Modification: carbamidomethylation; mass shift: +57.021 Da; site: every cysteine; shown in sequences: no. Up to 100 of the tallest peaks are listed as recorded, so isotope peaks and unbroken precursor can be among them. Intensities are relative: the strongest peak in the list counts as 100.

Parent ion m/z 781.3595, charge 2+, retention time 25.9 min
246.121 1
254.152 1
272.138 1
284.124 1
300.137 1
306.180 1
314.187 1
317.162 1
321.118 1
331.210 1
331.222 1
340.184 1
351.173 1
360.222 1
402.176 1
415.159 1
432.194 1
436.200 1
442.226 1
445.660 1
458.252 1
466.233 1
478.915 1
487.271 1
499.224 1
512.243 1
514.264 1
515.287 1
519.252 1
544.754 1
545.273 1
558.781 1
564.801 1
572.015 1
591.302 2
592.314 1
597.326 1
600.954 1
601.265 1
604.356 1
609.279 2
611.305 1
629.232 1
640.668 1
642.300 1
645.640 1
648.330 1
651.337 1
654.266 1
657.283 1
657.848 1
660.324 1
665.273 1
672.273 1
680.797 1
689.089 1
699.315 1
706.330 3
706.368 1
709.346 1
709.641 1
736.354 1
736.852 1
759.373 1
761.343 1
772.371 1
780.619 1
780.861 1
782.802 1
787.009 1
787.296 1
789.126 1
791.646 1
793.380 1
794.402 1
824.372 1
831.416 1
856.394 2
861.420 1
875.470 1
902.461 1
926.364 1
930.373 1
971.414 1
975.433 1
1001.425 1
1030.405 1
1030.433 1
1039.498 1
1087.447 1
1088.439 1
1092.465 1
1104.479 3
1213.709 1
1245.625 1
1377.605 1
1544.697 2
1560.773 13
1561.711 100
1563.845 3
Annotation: 317.162 is a3, 331.222 is y2, 402.176 is y6-H2O++, 458.252 is b4, 591.302 is y4, 609.279 is y10++, 680.797 is y11-NH3++, 706.330 is y5, 856.394 is b8, 971.414 is b9, 1030.433 is y8-NH3, 1087.447 is y9-NH3, 1104.479 is y9, 1377.605 is y11, 1561.711 is precursor
Interpretation: AICIGPEDDMERR
Assignment confidence: good
Modified residues: only the fixed ones; Monoisotopic mass: 1560.7025 Da; Intensity explained: 68%; Backbone bonds with an ion: 6 of 12; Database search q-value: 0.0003; Source protein: PTS system, IIA component (CCNA_00240, A0A0H3C6B5); Protein's organism: Caulobacter vibrioides; Precursor neutral mass: 1560.704 Da

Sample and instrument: The origin of the sample is Caulobacter vibrioides NA1000. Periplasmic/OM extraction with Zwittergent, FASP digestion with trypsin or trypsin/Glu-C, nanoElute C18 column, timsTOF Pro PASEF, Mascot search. Recorded for this sample: strain: NA1000; medium: PYE. Enzyme used for proteolysis: trypsin. Acquisition instrument: timsTOF Pro.